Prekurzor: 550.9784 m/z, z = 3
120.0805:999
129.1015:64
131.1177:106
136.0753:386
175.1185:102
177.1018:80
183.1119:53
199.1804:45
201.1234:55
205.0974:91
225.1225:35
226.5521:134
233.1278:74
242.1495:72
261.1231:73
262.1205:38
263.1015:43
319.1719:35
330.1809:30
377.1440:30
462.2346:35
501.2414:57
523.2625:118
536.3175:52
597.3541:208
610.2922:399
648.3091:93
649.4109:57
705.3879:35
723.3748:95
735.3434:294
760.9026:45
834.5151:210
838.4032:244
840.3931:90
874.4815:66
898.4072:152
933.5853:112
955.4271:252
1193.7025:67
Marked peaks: y1 at 175.1185 | y4 at 536.3175 | y7 at 834.5151 | y8 at 933.5853 | y10 at 1193.7025 | y10++ at 597.3541 | y12++ at 705.3879 | b2 at 242.1495 | y13-NH3++ at 760.9026 | b2-NH3 at 225.1225 | int(PY-CO) at 233.1278 | int(PY) at 261.1231 | F immonium at 120.0805 | Y immonium at 136.0753
Call: IQTDPYVGKLTFLR (99%)
Modified residues: none | Mass error: -0.4 ppm | Matched intensity: 47% | Cleavages seen: 6 of 13 | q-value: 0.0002 | Source protein: Elongation factor G (fusA, A0ABX5QRR3) | Location: 318-331 | Species: Fervidobacterium changbaicum | Observed mass: 1649.913 Da

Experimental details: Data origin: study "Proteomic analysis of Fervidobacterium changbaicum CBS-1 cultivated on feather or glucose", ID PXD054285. The sample comes from Fervidobacterium changbaicum. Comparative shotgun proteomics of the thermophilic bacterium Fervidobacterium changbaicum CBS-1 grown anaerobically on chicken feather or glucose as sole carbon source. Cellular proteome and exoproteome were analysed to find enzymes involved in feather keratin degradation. Experimental condition: strain: CBS-1; genome: CP026721. Protein cleavage by trypsin. For these measurements the instrument was Orbitrap Exploris 480.